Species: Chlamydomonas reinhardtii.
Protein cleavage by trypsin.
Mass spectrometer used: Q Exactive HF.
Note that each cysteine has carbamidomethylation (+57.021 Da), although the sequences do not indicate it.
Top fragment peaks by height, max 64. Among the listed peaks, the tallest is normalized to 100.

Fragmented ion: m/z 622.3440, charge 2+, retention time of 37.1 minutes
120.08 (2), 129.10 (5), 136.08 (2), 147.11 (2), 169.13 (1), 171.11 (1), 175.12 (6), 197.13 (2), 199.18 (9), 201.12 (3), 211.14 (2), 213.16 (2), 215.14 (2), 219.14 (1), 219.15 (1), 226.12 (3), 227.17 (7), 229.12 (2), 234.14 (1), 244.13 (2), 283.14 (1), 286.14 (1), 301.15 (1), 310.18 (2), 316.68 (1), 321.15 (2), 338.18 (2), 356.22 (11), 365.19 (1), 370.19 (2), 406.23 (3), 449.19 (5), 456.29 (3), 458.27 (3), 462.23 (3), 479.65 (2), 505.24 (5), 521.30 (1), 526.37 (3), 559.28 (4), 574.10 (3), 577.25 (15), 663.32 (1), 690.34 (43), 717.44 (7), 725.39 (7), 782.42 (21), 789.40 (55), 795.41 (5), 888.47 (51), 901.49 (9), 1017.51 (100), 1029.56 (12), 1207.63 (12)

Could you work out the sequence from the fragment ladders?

Converting the precursor at m/z 622.3440 (2+) to neutral mass gives 1242.673 Da.

y ions read from the C-terminal end; the starting point is water plus a proton (19.018):
y1 175.12: +156.10 = R
y3 449.19: +274.07 = a gap that could be C(+57.02) + N
y4 577.25: +128.06 = Q
y5 690.34: +113.09 = L/I
y6 789.40: +99.06 = V
y7 888.47: +99.07 = V
y8 1017.51: +129.04 = E
Whole peptide (MH+) minus the last y ion: 226.17 = perhaps L/I + L/I

b ladder from the N-terminus, baseline proton = 1.007:
b2 227.17: +226.16 = perhaps L/I + L/I
b3 356.22: +129.05 = E

Result: [226.16 Da]EVVLQ[274.07 Da]R, incomplete where a mass is shown. Each L may be isoleucine.

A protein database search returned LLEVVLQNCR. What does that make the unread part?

LL weighs 226.168, for the gap of 226.16.
NC(+57.02) weighs 274.074, for the gap of 274.07.
Peptide mass: 1242.675 Da (calculated).

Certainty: secure
What each peak is:
y8: 1017.51
y6: 789.40
y7: 888.47
y5: 690.34
y4: 577.25
b3: 356.22
a2: 199.18
b2: 227.17
y1: 175.12
y3: 449.19
int. EV-CO: 201.12
int. VL: 213.16
int. EV: 229.12